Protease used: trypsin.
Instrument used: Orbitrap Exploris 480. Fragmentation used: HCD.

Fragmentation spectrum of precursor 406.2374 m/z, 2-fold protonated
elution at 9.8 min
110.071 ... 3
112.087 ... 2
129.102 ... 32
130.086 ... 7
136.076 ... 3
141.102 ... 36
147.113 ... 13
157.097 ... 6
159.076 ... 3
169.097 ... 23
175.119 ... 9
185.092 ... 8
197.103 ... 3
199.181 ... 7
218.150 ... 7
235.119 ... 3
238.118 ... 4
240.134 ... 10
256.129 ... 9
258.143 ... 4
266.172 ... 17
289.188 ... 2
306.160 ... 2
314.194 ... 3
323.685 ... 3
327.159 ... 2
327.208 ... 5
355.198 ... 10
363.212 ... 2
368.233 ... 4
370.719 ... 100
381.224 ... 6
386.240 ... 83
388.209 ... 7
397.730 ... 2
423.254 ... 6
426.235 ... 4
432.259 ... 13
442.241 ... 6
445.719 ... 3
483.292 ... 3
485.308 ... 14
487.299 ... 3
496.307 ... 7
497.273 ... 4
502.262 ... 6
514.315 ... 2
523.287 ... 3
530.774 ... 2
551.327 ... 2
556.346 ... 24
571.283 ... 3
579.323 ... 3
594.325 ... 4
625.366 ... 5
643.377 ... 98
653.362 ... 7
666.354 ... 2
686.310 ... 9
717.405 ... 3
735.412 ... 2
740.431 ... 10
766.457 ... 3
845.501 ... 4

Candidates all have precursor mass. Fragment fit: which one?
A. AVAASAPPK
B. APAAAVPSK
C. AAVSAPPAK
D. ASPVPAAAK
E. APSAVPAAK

It is E, APSAVPAAK.

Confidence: 99%
Interpreted peaks: {"129.102": "y1-H2O", "130.086": "y1-NH3", "141.102": "a2", "147.113": "y1", "157.097": "int PS-CO", "159.076": "int SA", "169.097": "b2", "185.092": "int PS", "218.150": "y2", "238.118": "b3-H2O", "240.134": "int PAA", "256.129": "b3", "258.143": "int SAV", "289.188": "y3", "355.198": "int PSAV", "370.719": "y8++", "386.240": "y4", "426.235": "b5", "485.308": "y5", "523.287": "b6", "556.346": "y6", "594.325": "b7", "625.366": "y7-H2O", "643.377": "y7", "740.431": "y8"}